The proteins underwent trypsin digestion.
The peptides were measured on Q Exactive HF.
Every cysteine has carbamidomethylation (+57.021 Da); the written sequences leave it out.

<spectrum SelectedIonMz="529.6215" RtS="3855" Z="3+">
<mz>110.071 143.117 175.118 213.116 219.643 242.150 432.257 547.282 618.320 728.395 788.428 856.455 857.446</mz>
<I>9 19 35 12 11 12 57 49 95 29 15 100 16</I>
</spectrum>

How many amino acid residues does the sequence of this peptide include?
15 residues.

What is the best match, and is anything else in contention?
LRSEIEAGIADGSIR [0.99]

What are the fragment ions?
y1 175.118; internal AGI 242.150; y4 432.257; y5 547.282; y6 618.320; b6 728.395; y8 788.428; b8 856.455

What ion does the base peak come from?
For m/z 856.455, the assignment is b8: the first 8 residues (LRSEIEAG), charge 1+.

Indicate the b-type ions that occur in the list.
b6 and b8.

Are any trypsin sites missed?
Cleavage was missed after R2, for a total of 1.